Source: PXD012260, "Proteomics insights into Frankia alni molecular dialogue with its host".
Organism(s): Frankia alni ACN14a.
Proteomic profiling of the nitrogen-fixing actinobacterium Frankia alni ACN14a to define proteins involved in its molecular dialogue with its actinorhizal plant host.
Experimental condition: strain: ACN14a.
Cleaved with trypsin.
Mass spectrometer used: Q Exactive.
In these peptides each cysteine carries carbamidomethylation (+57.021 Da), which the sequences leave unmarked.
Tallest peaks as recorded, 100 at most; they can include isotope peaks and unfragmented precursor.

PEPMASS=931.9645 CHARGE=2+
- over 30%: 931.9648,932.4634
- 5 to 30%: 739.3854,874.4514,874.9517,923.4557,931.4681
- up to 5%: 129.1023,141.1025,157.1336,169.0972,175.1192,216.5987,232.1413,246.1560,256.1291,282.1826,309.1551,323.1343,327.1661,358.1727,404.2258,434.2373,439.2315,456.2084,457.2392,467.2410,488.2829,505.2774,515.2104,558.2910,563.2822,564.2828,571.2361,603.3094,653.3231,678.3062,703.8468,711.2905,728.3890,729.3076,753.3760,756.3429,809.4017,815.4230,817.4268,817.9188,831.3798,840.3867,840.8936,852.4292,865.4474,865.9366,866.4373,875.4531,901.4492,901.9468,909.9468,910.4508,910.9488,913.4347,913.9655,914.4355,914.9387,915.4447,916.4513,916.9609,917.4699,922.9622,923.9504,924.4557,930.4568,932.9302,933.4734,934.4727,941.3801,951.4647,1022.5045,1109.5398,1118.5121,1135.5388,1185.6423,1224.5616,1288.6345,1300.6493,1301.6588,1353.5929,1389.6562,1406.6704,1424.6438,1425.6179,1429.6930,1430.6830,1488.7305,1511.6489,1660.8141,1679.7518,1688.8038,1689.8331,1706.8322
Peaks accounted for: 175.1192: y1 +R; 246.1560: y2 +A; 434.2373: y4 +TS; 563.2822: y5 +E; 678.3062: y6 +D; 467.2410: y8(2+) +VR; 1135.5388: y10 +SD; 653.3231: y12(2+) +GI; 1406.6704: y13 +T; 703.8468: y13(2+); 753.3760: y14(2+) +V; 817.4268: y15(2+) +K; 874.4514: y16(2+) +N; 358.1727: b3 +DNK; 457.2392: b4 +V; 558.2910: b5 +T; 728.3890: b7 +GI; 815.4230: b8 +S; 1185.6423: b11 +DVR; 1300.6493: b12 +D; 1429.6930: b13 +E; 809.4017: b15(2+) +TS; 1688.8038: b16 +A; 1118.5121: y10-NH3; 1288.6345: y12-NH3; 1389.6562: y13-NH3; 1488.7305: y14-NH3; 865.4474: y16-H2O(2+); 865.9366: y16-NH3(2+); 439.2315: b4-H2O; 913.4347: b9-NH3; 1660.8141: a16; 922.9622: precursor-H2O(2+); 923.4557: precursor-NH3(2+); 931.9648: precursor(2+); 564.2828: y5 iso1; 866.4373: y16-NH3(2+) iso1; 874.9517: y16(2+) iso1; 875.4531: y16(2+) iso2; 923.9504: precursor-NH3(2+) iso1; 924.4557: precursor-NH3(2+) iso2; 932.4634: precursor(2+) iso1; 1301.6588: b12 iso1
Match: DNKVTGISDVRDETSAR
Assignment confidence: confident, 99%
Modified residues: none
Molecular formula: C74H127N25O31
Calculated monoisotopic mass: 1861.9130 Da
Share of listed intensity explained: 75%
Bonds covered: 13 of 16
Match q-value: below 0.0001
Protein: DNA gyrase subunit A (gyrA, Q0RUP1)
Measured neutral mass: 1861.914 Da